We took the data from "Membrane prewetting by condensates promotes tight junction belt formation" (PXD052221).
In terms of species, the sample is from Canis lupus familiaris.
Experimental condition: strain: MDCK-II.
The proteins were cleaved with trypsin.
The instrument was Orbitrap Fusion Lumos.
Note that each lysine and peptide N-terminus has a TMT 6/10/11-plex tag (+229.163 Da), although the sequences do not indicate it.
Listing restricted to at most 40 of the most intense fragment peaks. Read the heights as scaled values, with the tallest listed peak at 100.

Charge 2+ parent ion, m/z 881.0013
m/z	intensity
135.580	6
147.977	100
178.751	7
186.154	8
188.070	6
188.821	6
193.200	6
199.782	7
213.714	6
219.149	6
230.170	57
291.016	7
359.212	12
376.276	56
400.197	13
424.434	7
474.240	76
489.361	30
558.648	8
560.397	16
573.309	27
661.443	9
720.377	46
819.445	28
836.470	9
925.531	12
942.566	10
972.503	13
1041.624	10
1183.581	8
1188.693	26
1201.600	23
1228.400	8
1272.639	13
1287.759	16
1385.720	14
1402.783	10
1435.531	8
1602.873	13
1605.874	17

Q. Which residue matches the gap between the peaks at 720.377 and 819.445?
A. The step is 99.068; valine (V) has residue mass 99.068 and matches it.

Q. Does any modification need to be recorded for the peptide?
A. Yes, namely oxidation on H6.

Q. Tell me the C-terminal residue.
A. Lysine, written K.

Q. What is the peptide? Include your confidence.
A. EDVFVH[Oxidation]QTAIK - 90%

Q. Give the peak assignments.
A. 376.276 = y1; 489.361 = y2; 560.397 = y3; 661.443 = y4; 942.566 = y6; 1041.624 = y7; 1188.693 = y8; 1287.759 = y9; 1402.783 = y10; 359.212 = b1; 474.240 = b2; 573.309 = b3; 720.377 = b4; 819.445 = b5; 972.503 = b6; 1201.600 = b8; 1272.639 = b9; 1385.720 = b10; 925.531 = y6-17; 1183.581 = b8-18; 400.197 = FVH[Oxidation] internal; 230.170 = cleaved tag

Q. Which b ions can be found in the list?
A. b1, b2, b3, b4, b5, b6, b8, b9 and b10.

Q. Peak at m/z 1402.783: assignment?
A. Identity of m/z 1402.783: y10 - the last 10 residues (DVFVHQTAIK), charge 1+.

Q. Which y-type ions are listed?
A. y1, y2, y3, y4, y6, y7, y8, y9 and y10.

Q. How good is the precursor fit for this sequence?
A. m/z (calc) = 881.0010; error = +0.4 ppm.